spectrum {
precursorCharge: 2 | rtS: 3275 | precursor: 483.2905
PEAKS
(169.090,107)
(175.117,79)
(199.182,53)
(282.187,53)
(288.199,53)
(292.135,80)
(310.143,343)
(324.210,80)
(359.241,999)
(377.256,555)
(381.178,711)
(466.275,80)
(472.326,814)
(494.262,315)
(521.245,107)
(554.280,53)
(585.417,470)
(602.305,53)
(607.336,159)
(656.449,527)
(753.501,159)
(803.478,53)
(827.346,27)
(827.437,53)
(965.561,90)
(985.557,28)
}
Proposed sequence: [-17.0265]-QTPALIAIR
Estimated probability: 0.90
Alternative assignments: [-17.0265]-QTPALIALR, probability 0.10
The I/L forms fit the peaks equally well.
Chemical formula: C44H76N12O12
Monoisotopic mass: 964.5706 Da
Precursor error: -4.3 ppm
Precursor neutral mass: 964.566 Da
Order taken from the database: Q1-T2
Identified fragments under the best match:
175.117,y1
288.199,y2
359.241,y3
472.326,y4
585.417,y5
656.449,y6
753.501,y7
377.256,y7 2+
310.143,b3
381.178,b4
494.262,b5
607.336,b6
292.135,b3-H2O
466.275,a5
282.187,int(PAL)

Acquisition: The protease used was trypsin.